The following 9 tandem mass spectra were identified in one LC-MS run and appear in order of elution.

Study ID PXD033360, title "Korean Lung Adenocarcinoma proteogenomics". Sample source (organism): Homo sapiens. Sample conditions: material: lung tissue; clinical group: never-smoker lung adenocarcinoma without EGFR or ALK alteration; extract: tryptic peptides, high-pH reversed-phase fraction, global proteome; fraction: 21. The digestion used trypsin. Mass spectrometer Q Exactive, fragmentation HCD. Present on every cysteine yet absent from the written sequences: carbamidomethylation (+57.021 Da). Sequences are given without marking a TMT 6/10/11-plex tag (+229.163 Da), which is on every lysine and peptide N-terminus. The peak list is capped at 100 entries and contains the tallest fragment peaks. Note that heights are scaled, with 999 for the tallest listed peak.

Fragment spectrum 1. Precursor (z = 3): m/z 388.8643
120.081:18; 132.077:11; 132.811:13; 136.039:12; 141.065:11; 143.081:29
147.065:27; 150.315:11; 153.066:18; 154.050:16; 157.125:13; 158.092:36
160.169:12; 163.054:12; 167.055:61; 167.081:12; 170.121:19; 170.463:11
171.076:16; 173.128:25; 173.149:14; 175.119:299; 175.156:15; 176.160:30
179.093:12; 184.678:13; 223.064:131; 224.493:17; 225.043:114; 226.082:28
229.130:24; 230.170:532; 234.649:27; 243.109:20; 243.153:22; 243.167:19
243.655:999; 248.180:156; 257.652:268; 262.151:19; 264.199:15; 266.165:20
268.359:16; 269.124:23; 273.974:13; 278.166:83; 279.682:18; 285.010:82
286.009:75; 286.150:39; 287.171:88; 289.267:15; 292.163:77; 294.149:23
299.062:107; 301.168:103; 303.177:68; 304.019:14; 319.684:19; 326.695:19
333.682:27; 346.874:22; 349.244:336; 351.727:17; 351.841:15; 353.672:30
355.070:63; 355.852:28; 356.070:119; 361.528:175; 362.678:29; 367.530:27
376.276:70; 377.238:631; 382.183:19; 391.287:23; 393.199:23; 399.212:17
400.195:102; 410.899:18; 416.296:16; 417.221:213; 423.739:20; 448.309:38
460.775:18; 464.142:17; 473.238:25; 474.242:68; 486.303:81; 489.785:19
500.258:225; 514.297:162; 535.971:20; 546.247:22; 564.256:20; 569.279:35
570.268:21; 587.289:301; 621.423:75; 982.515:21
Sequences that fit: {"FHSM[+15.9949]NQR": "firm"}
Precursor error: +0.2 ppm
Labelled peaks: y1 (175.119) | y2 (303.177) | y3 (417.221) | y4 (564.256) | b1 (377.238) | b2 (514.297) | b2 2+ (257.652) | b3 2+ (301.168) | y1-NH3 (158.092) | y2-NH3 (286.150) | y3-H2O (399.212) | y3-NH3 (400.195) | y4-CH4SO (500.258) | y4-H2O (546.247) | y5-CH4SO (587.289) | b3-H2O 2+ (292.163) | a1 (349.244) | a2 (486.303) | precursor-CH4SO 3+ (367.530) | imm. F (120.081) | whole tag (230.170)

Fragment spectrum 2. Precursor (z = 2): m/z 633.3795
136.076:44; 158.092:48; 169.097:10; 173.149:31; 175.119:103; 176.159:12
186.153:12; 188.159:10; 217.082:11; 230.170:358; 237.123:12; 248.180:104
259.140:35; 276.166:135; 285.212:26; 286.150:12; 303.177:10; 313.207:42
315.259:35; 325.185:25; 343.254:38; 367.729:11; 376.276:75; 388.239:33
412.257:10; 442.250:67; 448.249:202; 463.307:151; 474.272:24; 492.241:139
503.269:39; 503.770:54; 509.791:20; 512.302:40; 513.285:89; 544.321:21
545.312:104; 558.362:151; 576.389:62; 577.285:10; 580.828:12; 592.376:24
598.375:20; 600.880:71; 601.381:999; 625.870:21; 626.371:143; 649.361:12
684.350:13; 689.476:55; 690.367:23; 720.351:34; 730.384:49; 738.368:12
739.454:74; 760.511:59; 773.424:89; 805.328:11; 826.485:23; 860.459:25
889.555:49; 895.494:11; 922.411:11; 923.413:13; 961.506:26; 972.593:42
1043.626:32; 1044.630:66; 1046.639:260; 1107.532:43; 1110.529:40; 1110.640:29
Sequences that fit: {"M[+15.9949]EALISK": "good"}
Precursor error: -1.7 ppm
Labelled peaks: y1 (376.276) | y2 (463.307) | y3 (576.389) | y4 (689.476) | y5 (760.511) | y6 (889.555) | b3 (577.285) | b4 (690.367) | b2-CH4SO (442.250) | b3-CH4SO (513.285) | b4-CH4SO (626.371) | b5-CH4SO (739.454) | b6-CH4SO (826.485) | precursor-CH4SO 2+ (601.381) | whole tag (230.170)
Probably co-isolated: LSDLDSETR [z=2] - y1 (175.119) | y2 (276.166) | y4 (492.241) | b3 (545.312) | y6 (720.351) | b5 (773.424) | b6 (860.459) | y8 (922.411)

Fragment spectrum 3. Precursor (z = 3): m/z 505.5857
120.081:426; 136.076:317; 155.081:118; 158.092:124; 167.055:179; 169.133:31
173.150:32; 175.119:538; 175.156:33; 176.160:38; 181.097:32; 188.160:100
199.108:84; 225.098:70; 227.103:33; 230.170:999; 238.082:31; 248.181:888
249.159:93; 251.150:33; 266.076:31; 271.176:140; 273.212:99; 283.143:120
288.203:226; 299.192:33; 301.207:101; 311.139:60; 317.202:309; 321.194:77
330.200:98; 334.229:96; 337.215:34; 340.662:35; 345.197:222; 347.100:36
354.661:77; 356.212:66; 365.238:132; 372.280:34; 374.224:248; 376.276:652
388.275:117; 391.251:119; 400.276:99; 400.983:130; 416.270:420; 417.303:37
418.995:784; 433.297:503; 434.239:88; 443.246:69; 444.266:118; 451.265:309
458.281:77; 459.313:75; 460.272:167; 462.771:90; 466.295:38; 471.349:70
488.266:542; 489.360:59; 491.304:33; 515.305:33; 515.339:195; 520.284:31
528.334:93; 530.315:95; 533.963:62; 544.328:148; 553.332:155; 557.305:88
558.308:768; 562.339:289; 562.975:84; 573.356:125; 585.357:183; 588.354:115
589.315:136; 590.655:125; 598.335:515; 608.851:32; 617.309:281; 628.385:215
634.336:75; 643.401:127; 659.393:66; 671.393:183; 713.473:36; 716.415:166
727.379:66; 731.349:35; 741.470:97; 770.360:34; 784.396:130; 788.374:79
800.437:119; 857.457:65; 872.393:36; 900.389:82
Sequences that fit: {"SGNENGEFYLR": "firm"}
Precursor error: -0.8 ppm
Labelled peaks: y1 (175.119) | y2 (288.203) | y3 (451.265) | y4 (598.335) | y5 (727.379) | y6 (784.396) | b1 (317.202) | b2 (374.224) | b3 (488.266) | b4 (617.309) | b5 (731.349) | b6 (788.374) | y1-NH3 (158.092) | y2-NH3 (271.176) | y3-NH3 (434.239) | b2-H2O (356.212) | b6-H2O (770.360) | b7-NH3 (900.389) | a3 (460.272) | a4 (589.315) | imm. F (120.081) | imm. Y (136.076) | whole tag (230.170)

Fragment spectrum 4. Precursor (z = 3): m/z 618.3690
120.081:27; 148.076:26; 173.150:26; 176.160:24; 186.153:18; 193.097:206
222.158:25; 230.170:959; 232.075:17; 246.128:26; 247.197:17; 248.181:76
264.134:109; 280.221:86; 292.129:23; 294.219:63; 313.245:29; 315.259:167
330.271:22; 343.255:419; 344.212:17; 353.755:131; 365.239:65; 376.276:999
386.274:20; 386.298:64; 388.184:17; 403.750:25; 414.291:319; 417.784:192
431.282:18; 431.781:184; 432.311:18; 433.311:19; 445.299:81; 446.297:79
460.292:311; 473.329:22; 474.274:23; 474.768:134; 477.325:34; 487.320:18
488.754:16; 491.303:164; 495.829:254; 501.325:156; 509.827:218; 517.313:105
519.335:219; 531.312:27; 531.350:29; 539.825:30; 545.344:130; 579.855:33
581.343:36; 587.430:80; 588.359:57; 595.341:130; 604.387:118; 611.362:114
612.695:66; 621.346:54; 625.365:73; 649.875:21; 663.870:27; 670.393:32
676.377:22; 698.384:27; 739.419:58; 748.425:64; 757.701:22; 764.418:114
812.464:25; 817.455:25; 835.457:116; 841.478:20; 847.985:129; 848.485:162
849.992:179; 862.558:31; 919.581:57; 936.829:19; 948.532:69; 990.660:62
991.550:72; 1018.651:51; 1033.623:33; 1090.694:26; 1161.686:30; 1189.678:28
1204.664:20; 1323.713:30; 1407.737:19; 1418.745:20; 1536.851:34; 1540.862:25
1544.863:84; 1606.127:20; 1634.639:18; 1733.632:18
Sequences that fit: {"KFQGVACLDK": "firm"}
Precursor error: +0.1 ppm
Labelled peaks: y1 (376.276) | y2 (491.303) | y3 (604.387) | y4 (764.418) | y5 (835.457) | y7 (991.550) | b1 (587.430) | b1 2+ (294.219) | b3 (862.558) | b3 2+ (431.781) | b4 (919.581) | b4 2+ (460.292) | b5 (1018.651) | b5 2+ (509.827) | b6 2+ (545.344) | b7 2+ (625.365) | b9 2+ (739.419) | y2-NH3 (474.274) | y5-H2O (817.455) | precursor-NH3 3+ (612.695) | imm. F (120.081) | whole tag (230.170)

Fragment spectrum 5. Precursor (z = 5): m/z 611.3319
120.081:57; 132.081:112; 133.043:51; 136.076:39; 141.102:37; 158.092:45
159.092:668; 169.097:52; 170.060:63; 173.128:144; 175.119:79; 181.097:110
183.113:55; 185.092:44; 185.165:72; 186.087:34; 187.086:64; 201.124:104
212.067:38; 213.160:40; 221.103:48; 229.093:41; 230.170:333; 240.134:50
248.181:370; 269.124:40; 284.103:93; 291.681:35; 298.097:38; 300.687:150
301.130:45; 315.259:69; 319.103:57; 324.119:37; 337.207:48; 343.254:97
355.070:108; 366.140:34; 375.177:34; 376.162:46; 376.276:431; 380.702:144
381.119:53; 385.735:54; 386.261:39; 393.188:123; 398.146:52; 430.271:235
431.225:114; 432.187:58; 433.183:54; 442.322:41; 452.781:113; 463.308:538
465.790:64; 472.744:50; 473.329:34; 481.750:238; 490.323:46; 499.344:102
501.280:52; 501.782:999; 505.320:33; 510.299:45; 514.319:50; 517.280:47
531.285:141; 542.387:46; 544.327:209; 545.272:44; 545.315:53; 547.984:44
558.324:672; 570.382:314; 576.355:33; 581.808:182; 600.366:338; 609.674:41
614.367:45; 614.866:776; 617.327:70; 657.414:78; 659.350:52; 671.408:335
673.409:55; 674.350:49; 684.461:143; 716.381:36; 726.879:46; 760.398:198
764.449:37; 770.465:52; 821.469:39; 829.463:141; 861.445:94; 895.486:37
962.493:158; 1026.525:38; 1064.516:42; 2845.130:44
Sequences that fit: {"IVGAPM[+15.9949]HDLLLWNNATVTTCHSK": "good"}
Precursor error: +6.3 ppm
Labelled peaks: y1 (376.276) | y2 (463.308) | y3 (600.366) | y3 2+ (300.687) | y4 (760.398) | y4 2+ (380.702) | y5 (861.445) | y5 2+ (431.225) | y6 (962.493) | y6 2+ (481.750) | y7 2+ (531.285) | y8 2+ (581.808) | y9 2+ (617.327) | y10 2+ (674.350) | b1 (343.254) | b2 (442.322) | b3 (499.344) | b4 (570.382) | y3-H2O 2+ (291.681) | y6-H2O 2+ (472.744) | a1 (315.259) | a4 (542.387) | imm. C(cam) (133.043) | imm. W (159.092) | whole tag (230.170)

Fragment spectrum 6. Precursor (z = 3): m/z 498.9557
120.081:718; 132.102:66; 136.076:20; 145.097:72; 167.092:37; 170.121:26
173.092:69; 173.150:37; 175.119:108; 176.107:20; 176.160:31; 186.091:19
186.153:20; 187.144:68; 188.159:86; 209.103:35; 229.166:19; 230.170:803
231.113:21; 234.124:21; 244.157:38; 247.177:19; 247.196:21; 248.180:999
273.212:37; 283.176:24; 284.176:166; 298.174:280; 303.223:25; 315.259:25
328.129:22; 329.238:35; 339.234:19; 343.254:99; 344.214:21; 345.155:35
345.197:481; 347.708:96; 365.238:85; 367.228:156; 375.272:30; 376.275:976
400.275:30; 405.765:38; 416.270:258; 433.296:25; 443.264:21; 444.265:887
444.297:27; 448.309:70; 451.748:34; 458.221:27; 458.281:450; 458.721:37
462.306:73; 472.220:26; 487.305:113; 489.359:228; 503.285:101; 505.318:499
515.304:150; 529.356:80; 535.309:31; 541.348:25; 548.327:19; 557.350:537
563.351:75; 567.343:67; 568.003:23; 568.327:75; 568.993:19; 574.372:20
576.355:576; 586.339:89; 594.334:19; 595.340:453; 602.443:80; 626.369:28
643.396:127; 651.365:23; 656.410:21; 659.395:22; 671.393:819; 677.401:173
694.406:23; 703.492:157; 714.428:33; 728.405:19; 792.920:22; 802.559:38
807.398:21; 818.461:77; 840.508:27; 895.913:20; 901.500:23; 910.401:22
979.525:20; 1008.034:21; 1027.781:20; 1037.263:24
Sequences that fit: {"DVINFTAEK": "firm"}
Precursor error: -2.9 ppm
Labelled peaks: y1 (376.275) | y2 (505.318) | y3 (576.355) | y4 (677.401) | b1 (345.197) | b2 (444.265) | b3 (557.350) | b4 (671.393) | b5 (818.461) | y2-H2O (487.305) | y2-H2O 2+ (244.157) | y4-H2O (659.395) | b6-H2O (901.500) | a2 (416.270) | a3 (529.356) | a4 (643.396) | TA-CO internal (145.097) | TA internal (173.092) | imm. F (120.081) | whole tag (230.170)

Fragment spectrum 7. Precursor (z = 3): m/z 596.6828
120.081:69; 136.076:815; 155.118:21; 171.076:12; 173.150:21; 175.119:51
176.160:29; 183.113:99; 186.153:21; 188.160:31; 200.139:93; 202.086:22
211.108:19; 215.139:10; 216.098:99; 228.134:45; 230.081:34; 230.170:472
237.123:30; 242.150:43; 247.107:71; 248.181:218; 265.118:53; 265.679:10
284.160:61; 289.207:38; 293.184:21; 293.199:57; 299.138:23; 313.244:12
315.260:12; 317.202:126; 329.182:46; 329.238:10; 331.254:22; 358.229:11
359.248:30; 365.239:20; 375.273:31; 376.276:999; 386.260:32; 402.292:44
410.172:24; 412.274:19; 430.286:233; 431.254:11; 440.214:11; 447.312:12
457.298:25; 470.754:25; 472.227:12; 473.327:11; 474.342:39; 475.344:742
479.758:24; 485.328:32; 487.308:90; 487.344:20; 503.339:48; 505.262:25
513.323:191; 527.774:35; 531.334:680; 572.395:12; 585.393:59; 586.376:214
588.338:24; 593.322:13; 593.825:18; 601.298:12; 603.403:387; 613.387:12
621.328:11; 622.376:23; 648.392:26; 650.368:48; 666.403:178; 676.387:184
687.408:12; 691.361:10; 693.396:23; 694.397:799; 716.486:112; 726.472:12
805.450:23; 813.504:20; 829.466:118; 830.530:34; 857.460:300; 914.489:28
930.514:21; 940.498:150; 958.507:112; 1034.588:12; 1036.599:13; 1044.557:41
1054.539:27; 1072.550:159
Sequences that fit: {"SLTYYTNLQVK": "firm"}
Precursor error: +1.7 ppm
Labelled peaks: y1 (376.276) | y2 (475.344) | y3 (603.403) | y4 (716.486) | y5 (830.530) | b1 (317.202) | b2 (430.286) | b3 (531.334) | b4 (694.397) | b5 (857.460) | b6 (958.507) | b7 (1072.550) | y1-NH3 (359.248) | y3-H2O (585.393) | y3-NH3 (586.376) | y5-NH3 (813.504) | b2-H2O (412.274) | b3-H2O (513.323) | b4-H2O (676.387) | b6-H2O (940.498) | b7-H2O (1054.539) | a1 (289.207) | a2 (402.292) | a3 (503.339) | a4 (666.403) | a5 (829.466) | a6 (930.514) | a7 (1044.557) | NL-CO internal (200.139) | LT internal (215.139) | TN internal (216.098) | NL internal (228.134) | TY-CO internal (237.123) | LQ internal (242.150) | TY-H2O internal (247.107) | TY internal (265.118) | TNL internal (329.182) | imm. Y (136.076) | whole tag (230.170)

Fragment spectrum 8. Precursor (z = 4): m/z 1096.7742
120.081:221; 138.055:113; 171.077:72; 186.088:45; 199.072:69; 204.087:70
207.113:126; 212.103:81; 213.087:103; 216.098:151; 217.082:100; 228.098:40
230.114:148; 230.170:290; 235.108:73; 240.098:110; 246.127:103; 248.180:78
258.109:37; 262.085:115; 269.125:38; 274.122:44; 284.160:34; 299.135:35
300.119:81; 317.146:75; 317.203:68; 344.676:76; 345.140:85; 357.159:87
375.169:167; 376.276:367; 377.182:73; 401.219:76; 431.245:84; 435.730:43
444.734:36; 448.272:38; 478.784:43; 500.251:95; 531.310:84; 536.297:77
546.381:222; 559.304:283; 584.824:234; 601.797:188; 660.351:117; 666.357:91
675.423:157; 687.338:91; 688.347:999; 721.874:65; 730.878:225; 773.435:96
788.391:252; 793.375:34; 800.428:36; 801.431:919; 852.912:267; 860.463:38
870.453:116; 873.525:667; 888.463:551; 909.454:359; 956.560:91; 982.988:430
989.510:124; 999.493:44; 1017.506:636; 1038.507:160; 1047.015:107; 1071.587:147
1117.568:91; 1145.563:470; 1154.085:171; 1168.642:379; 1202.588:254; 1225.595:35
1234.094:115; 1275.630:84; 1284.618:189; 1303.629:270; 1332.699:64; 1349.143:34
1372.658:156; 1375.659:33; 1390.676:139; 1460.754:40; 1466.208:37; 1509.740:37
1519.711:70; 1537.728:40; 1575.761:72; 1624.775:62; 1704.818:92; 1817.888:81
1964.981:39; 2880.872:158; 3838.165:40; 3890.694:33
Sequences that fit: {"SNQELSEQGTSFSQTCLTQFLEDEYPDM[+15.9949]PTEGIK": "good"}
Precursor error: +5.1 ppm
Labelled peaks: y1 (376.276) | y3 (546.381) | y4 (675.423) | y6 (873.525) | b1 (317.203) | b2 (431.245) | b3 (559.304) | b4 (688.347) | b5 (801.431) | b6 (888.463) | b7 (1017.506) | b8 (1145.563) | b9 (1202.588) | b10 (1303.629) | b11 (1390.676) | b12 (1537.728) | b13 (1624.775) | y7-CH4SO (956.560) | y8-CH4SO (1071.587) | y8-H2O (1117.568) | y9-CH4SO (1168.642) | y11-CH4SO (1460.754) | y13-CH4SO (1704.818) | y15-CH4SO (1964.981) | b6-H2O (870.453) | b7-H2O (999.493) | b11-H2O (1372.658) | b12-H2O (1519.711) | a3 (531.310) | a4 (660.351) | a5 (773.435) | a6 (860.463) | a7 (989.510) | a10 (1275.630) | a12 (1509.740) | QG internal (186.088) | SE-H2O internal (199.072) | SF-CO internal (207.113) | QT-H2O internal (212.103) | PD internal (213.087) | SQ internal (216.098) | SE internal (217.082) | QT internal (230.114) | SF internal (235.108) | QE-H2O internal (240.098) | CL-CO internal (246.127) | QE internal (258.109) | TC internal (262.085) | CL internal (274.122) | SQT-H2O internal (299.135) | SQT internal (317.146) | SEQ internal (345.140) | TCL-H2O internal (357.159) | TCL internal (375.169) | TQF internal (377.182) | imm. F (120.081) | whole tag (230.170)

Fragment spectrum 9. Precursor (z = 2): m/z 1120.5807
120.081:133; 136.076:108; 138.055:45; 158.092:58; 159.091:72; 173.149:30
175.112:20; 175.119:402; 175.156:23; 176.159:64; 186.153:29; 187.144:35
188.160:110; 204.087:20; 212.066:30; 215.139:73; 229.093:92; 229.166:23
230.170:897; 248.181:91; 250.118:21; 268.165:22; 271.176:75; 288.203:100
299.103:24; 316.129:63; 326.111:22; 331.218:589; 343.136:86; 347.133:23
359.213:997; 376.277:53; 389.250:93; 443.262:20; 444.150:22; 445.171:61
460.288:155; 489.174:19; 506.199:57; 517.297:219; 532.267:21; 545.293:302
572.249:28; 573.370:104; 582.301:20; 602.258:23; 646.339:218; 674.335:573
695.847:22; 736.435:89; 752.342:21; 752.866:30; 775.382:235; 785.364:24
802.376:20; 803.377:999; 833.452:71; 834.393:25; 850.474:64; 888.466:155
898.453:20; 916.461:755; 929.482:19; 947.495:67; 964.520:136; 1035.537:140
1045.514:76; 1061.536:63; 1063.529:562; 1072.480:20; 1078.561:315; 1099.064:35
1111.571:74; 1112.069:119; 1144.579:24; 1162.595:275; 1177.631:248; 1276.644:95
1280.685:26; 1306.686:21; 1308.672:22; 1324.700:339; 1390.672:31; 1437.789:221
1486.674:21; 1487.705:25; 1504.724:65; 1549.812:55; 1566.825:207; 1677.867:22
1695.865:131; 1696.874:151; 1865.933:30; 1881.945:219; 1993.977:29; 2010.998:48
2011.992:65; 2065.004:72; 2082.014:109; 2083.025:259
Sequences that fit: {"EWEELFVNNNYLATIR": "firm"}
Precursor error: -0.3 ppm
Labelled peaks: y1 (175.119) | y2 (288.203) | y3 (389.250) | y4 (460.288) | y5 (573.370) | y6 (736.435) | y7 (850.474) | y8 (964.520) | y9 (1078.561) | y10 (1177.631) | y11 (1324.700) | y12 (1437.789) | y13 (1566.825) | y14 (1695.865) | y15 (1881.945) | b1 (359.213) | b2 (545.293) | b3 (674.335) | b4 (803.377) | b5 (916.461) | b6 (1063.529) | b7 (1162.595) | b8 (1276.644) | b9 (1390.672) | b10 (1504.724) | y1-NH3 (158.092) | y2-NH3 (271.176) | y4-NH3 (443.262) | y7-NH3 (833.452) | y8-NH3 (947.495) | y9-NH3 (1061.536) | y11-H2O (1306.686) | y13-NH3 (1549.812) | y14-H2O (1677.867) | b4-H2O (785.364) | b5-H2O (898.453) | b6-H2O (1045.514) | b7-H2O (1144.579) | b10-NH3 (1487.705) | a1 (331.218) | a2 (517.297) | a3 (646.339) | a4 (775.382) | a5 (888.466) | a6 (1035.537) | precursor-H2O 2+ (1111.571) | precursor-NH3 2+ (1112.069) | TI-CO internal (187.144) | TI internal (215.139) | NN internal (229.093) | WE internal (316.129) | NNN internal (343.136) | WEE internal (445.171) | NNNY internal (506.199) | imm. F (120.081) | imm. Y (136.076) | imm. W (159.091) | whole tag (230.170) | y14 isotope (1696.874)